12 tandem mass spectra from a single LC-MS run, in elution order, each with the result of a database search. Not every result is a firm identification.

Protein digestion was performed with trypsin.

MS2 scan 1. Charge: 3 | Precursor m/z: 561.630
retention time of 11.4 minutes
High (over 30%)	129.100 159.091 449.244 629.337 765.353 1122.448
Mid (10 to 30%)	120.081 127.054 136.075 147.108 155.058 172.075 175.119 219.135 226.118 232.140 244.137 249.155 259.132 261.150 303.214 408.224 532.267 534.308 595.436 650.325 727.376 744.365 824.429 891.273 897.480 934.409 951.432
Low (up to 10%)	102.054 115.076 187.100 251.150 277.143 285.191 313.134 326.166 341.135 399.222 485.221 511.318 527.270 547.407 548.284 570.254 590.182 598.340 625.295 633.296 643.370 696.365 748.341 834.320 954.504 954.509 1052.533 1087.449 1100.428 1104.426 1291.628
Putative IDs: {"YIIHAEPIDPNDKR isolated at M+2": "confident, 99%"}
Chemical formula: C75H117N21O23; Monoisotopic mass: 1679.8631 Da; Residues whose order the peaks leave open: Y1-I3, H4-A5, P10-D12
Explained peaks: 102.054: imm(E), 136.075: imm(Y), 175.119: y1, 303.214: y2, 598.340: b5, 629.337: y5, 727.376: b6, 744.365: y6, 824.429: b7, 954.504: y8, 1052.533: b9, 1291.628: y11

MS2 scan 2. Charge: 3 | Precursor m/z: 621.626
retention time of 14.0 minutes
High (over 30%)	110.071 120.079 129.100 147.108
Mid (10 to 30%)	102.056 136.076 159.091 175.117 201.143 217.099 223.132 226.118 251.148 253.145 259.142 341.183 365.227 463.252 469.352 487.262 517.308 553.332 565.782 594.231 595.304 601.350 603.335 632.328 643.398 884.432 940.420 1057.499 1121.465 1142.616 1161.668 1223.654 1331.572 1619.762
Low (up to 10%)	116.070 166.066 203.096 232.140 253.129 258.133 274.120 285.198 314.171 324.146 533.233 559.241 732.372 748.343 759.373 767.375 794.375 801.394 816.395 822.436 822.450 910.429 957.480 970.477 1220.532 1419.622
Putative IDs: {"LESLAQVEDEDEDKNK isolated at M+1": "leaning, 65%"}
Explained peaks: 102.056: imm(E), 748.343: y6, 1121.465: y9, 1220.532: y10, 1331.572: y11-NH3, 1419.622: y12, 1619.762: y14

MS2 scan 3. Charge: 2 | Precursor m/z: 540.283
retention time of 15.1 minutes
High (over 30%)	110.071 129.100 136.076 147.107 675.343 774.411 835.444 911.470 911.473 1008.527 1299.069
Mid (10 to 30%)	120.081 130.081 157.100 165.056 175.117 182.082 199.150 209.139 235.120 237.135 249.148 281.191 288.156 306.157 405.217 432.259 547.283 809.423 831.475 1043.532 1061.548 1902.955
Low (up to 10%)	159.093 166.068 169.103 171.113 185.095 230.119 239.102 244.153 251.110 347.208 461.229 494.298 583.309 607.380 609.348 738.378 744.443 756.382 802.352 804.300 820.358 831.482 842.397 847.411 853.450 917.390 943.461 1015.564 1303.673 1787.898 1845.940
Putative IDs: {"APHVQDGSIR": "confident, 99%"}
Chemical formula: C45H74N16O15; Monoisotopic mass: 1078.5520 Da; Residues whose order the peaks leave open: G7-I9
Explained peaks: 110.071: imm(H), 175.117: y1, 306.157: b3, 432.259: y4, 547.283: y5, 675.343: y6, 774.411: y7, 911.470: y8, 1008.527: y9

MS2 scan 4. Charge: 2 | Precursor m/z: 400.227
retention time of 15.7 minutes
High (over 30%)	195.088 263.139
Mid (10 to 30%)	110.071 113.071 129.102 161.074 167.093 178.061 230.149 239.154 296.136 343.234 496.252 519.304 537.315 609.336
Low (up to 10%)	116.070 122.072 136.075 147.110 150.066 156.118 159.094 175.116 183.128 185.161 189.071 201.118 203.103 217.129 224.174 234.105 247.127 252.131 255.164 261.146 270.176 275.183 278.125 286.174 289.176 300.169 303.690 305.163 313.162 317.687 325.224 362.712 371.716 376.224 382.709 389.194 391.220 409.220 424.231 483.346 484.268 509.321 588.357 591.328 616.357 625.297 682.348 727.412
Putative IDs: {"GHTKIPF": "confident, 98%"}
Chemical formula: C38H58N10O9; Monoisotopic mass: 798.4388 Da; Residues whose order the peaks leave open: none
Explained peaks: 110.071: imm(H), 167.093: a2, 195.088: b2, 230.149: internal-TK, 263.139: y2, 278.125: b3-H2O, 296.136: b3, 317.687: b6(2+), 325.224: internal-TKI-H2O, 343.234: internal-TKI, 362.712: y6-H2O(2+), 371.716: y6(2+), 376.224: y3, 391.220: precursor-H2O(2+), 424.231: b4, 509.321: a5, 519.304: b5-H2O, 537.315: b5, 616.357: b6-H2O

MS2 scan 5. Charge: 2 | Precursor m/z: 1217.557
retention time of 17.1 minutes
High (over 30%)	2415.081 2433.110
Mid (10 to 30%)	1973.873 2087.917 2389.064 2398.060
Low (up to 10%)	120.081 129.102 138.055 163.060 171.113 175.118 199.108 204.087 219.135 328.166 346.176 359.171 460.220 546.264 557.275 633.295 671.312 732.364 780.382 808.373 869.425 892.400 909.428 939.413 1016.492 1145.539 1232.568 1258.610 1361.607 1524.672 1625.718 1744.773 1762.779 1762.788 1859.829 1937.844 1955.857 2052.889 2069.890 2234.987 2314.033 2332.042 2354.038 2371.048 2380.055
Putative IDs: {"TPFNPNHTYESEFHVSQNER isolated at M+1": "fairly confident, 90%"}
Chemical formula: C106H149N31O36; Monoisotopic mass: 2432.0782 Da; Residues whose order the peaks leave open: Q17-E19
Explained peaks: 120.081: imm(F), 171.113: a2, 175.118: y1, 199.108: b2, 328.166: b3-H2O, 346.176: b3, 359.171: internal-PFN, 460.220: b4, 546.264: y4, 557.275: b5, 633.295: y5, 671.312: b6, 732.364: y6, 780.382: a7, 808.373: b7, 869.425: y7, 892.400: b8-NH3, 909.428: b8, 1016.492: y8, 1145.539: y9, 1232.568: y10, 1361.607: y11, 1524.672: y12, 1625.718: y13, 1744.773: y14-H2O, 1762.779: y14, 1955.857: y16-H2O, 1973.873: y16, 2069.890: y17-H2O, 2087.917: y17, 2234.987: y18, 2314.033: y19-H2O, 2332.042: y19

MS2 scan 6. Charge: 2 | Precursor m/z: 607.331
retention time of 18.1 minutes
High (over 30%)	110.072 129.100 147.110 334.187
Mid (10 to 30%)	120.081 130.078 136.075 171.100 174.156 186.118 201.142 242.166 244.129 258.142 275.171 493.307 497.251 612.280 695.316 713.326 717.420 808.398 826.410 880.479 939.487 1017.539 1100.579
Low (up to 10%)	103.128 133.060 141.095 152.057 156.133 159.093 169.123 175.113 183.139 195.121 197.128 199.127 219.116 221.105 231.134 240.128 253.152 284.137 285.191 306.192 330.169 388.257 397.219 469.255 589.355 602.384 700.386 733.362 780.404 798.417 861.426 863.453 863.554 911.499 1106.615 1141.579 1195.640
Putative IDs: {"[+26.0157]-LGHYDTLIQK": "leaning, 80%"}
Explained peaks: 110.072: imm(H), 136.075: imm(Y), 197.128: b2, 258.142: y2-NH3, 275.171: y2, 306.192: a3, 330.169: internal-DTL, 334.187: b3, 388.257: y3, 469.255: a4, 497.251: b4, 602.384: y5, 612.280: b5, 695.316: b6-H2O, 700.386: y6-NH3, 713.326: b6, 717.420: y6, 798.417: a7, 808.398: b7-H2O, 826.410: b7, 863.453: y7-NH3, 880.479: y7, 911.499: a8, 939.487: b8, 1017.539: y8

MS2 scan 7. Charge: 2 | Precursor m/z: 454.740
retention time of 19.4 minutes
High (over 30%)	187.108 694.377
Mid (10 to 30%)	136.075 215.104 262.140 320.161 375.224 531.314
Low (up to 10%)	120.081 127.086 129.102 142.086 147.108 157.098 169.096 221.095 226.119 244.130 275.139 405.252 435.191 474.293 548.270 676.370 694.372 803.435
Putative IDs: {"DVYGVIDK": "confident, 99%"}
Chemical formula: C41H65N9O14; Monoisotopic mass: 907.4651 Da; Residues whose order the peaks leave open: D1-V2, D7-K8
Explained peaks: 129.102: y1-H2O, 136.075: imm(Y), 157.098: internal-GV, 187.108: a2, 215.104: b2, 221.095: internal-YG, 244.130: y2-H2O, 262.140: y2, 320.161: internal-VYG, 375.224: y3, 435.191: b4, 474.293: y4, 531.314: y5, 676.370: y6-H2O, 694.377: y6

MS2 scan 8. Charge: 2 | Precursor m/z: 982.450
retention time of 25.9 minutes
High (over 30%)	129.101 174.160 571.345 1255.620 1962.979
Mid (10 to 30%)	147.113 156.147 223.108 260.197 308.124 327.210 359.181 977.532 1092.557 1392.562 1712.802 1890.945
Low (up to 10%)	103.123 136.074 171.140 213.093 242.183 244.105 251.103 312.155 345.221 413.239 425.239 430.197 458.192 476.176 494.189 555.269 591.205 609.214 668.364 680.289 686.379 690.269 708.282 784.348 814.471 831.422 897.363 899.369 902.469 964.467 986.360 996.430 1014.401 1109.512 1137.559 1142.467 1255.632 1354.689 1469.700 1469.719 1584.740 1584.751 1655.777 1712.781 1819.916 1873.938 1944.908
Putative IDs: {"SYGADDVYDYKDPDVIK isolated at M+1": "confident, 99%"}
Chemical formula: C88H127N19O32; Monoisotopic mass: 1961.8895 Da; Residues whose order the peaks leave open: S1-Y2, P13-V15
Explained peaks: 129.101: y1-H2O, 136.074: imm(Y), 147.113: y1, 223.108: a2, 251.103: b2, 260.197: y2, 308.124: b3, 312.155: internal-PDV, 425.239: internal-PDVI, 476.176: b5-H2O, 494.189: b5, 571.345: y5, 591.205: b6-H2O, 609.214: b6, 668.364: y6-H2O, 680.289: a7, 686.379: y6, 690.269: b7-H2O, 708.282: b7, 814.471: y7, 977.532: y8, 1092.557: y9, 1255.620: y10, 1354.689: y11, 1392.562: b12, 1469.719: y12, 1584.740: y13, 1655.777: y14, 1712.802: y15

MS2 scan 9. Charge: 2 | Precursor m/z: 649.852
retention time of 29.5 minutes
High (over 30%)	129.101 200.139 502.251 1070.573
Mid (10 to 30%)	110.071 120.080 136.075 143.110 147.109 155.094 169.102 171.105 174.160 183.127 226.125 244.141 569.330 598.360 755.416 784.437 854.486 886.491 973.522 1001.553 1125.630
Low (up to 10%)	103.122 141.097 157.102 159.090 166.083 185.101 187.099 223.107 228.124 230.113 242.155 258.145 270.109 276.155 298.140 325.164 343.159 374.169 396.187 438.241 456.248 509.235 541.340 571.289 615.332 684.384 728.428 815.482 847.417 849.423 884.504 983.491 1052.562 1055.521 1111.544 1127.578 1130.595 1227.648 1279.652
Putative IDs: {"NLPSGTLIPEEK isolated at M+1": "confident, 98%"}
Chemical formula: C57H96N14O20; Monoisotopic mass: 1296.6925 Da; Residues whose order the peaks leave open: N1-L2, G5-T6, P9-E10, E11-K12
Explained peaks: 129.101: y1-H2O, 200.139: a2, 258.145: y2-H2O, 276.155: y2, 343.159: internal-PSGT, 456.248: internal-PSGTL, 502.251: y4, 569.330: internal-PSGTLI, 615.332: y5, 728.428: y6, 886.491: y8, 973.522: y9, 1052.562: y10-H2O, 1070.573: y10

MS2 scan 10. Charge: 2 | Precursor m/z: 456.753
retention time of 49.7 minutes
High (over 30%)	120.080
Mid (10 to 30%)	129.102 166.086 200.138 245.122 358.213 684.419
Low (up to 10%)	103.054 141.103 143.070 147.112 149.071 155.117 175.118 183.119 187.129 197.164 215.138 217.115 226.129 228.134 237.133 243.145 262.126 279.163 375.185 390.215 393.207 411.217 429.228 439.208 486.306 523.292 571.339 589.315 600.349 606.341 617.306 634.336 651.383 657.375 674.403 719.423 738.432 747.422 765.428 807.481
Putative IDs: {"FNKPFLF": "confident, 98%"}
Chemical formula: C48H65N9O9; Monoisotopic mass: 911.4905 Da; Residues whose order the peaks leave open: P4-F5
Explained peaks: 120.080: imm(F), 166.086: y1, 243.145: internal-NK, 358.213: internal-PFL, 390.215: b3, 486.306: internal-KPFL, 523.292: y4, 606.341: a5, 617.306: b5-NH3, 634.336: b5, 651.383: y5, 719.423: a6, 747.422: b6, 765.428: y6

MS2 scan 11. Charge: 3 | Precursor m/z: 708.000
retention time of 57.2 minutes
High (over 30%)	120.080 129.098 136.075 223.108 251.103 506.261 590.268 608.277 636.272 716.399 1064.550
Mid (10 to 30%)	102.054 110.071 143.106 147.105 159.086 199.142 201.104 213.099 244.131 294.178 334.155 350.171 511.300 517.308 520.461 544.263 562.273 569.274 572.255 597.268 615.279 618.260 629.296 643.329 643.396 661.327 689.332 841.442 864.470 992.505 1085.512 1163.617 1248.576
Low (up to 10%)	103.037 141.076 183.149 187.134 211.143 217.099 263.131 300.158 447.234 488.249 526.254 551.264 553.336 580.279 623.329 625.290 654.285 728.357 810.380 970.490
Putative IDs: {"GTETLIEEYDELVDHTEK isolated at M+1": "fairly confident, 90%"}
Chemical formula: C91H141N21O37; Monoisotopic mass: 2119.9797 Da; Residues whose order the peaks leave open: G1-L5, I6-E8, D14-K18
Explained peaks: 102.054: imm(E), 110.071: imm(H), 136.075: imm(Y), 629.296: y5, 728.357: y6, 810.380: y13(2+), 841.442: y7, 970.490: y8, 1085.512: y9, 1248.576: y10

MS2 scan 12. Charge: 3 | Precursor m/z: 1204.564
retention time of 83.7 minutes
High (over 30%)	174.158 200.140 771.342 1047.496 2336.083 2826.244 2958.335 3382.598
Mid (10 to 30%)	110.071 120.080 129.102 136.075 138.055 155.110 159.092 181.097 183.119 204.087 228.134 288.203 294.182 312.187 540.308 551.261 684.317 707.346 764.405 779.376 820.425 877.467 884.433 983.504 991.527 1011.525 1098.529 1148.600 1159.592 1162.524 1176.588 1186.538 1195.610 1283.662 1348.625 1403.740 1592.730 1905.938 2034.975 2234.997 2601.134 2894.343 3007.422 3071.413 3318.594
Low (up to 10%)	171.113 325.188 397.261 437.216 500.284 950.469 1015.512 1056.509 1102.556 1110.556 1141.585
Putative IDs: {"NLPTLIDQLTEHPELSTDDEWDYISSM[+15.9949]FQR isolated at M+2": "fairly confident, 90%"}
Chemical formula: C158H237N39O56S; Monoisotopic mass: 3608.6617 Da; Residues whose order the peaks leave open: N1-L2, I6-H12, P13-E20, S26-R30
Explained peaks: 110.071: imm(H), 120.080: imm(F), 136.075: imm(Y), 159.092: imm(W), 200.140: a2, 228.134: b2, 325.188: b3, 540.308: internal-PTLID, 684.317: y5, 707.346: y6-CH4SO, 771.342: y6, 877.467: b8-H2O, 884.433: y7, 983.504: y8-CH4SO, 1047.496: y8, 1098.529: y9-CH4SO, 1162.524: y9, 1348.625: y10, 1592.730: y26(2+), 2234.997: y18, 2826.244: y23-NH3, 3071.413: y25, 3382.598: y28